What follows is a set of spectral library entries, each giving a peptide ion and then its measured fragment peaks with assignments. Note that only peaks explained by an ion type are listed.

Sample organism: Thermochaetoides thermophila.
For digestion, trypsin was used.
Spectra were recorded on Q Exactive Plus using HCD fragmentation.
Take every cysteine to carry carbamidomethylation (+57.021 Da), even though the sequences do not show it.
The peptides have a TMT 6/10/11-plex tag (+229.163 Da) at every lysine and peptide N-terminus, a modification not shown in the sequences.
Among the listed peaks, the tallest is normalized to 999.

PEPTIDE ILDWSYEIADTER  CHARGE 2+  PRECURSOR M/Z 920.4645
136.075;227 imm(Y)
159.091;243 imm(W)
175.118;524 y1
230.169;999 tag ion
315.258;253 a1
343.253;400 b1
405.208;654 y3
456.337;183 b2
571.364;852 b3
704.359;175 y6
757.446;169 b4
826.463;83 b5-H2O
844.476;192 b5
911.468;100 precursor-H2O++
996.463;124 y8
1007.531;106 b6
1083.491;174 y9
1136.579;349 b7
1249.651;85 b8
1269.573;713 y10
1384.603;199 y11
1435.730;172 b10
1497.681;316 y12
Conf.: 99%

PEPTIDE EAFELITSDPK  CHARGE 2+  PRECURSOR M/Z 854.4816
230.169;148 tag ion
331.216;29 a1
359.212;84 b1
376.274;58 y1
402.254;21 a2
430.249;74 b2
473.327;999 y2
549.322;17 a3
577.317;74 b3
588.354;24 y3
675.385;29 y4
678.365;35 a4
706.359;202 b4
776.433;81 y5
791.450;18 a5
819.443;225 b5
845.477;49 precursor-H2O++
889.518;46 y6
904.533;16 a6
932.528;152 b6
1002.602;39 y7
1015.561;15 b7-H2O
1033.576;50 b7
1102.597;18 b8-H2O
1120.604;17 b8
1131.645;25 y8
1217.621;39 b9-H2O
1235.633;416 b9
1278.711;21 y9
1349.749;18 y10
Conf.: 99%

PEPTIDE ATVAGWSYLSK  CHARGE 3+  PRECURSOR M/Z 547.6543
136.075;455 imm(Y)
159.091;238 imm(W)
201.123;11 int TV
216.113;16 int GW-CO
223.107;84 int SY-CO
230.170;64 tag ion
244.108;26 int GW
249.159;52 int YL-CO
251.102;40 int SY
277.154;16 int YL
301.207;22 b1
376.275;234 y1
402.254;52 b2
445.297;14 y2-H2O
463.307;999 y2
473.328;27 a3
501.323;150 b3
544.365;11 a4
558.381;30 y3-H2O
572.360;187 b4
576.391;486 y3
601.388;14 a5
629.381;450 b5
721.444;12 y4-H2O
739.455;147 y4
787.466;72 a6
808.477;17 y5-H2O
815.461;105 b6
826.487;94 y5
874.498;17 a7
884.482;240 b7-H2O
902.493;180 b7
1037.562;16 a8
1047.546;32 b8-H2O
1065.556;40 b8
Conf.: 90%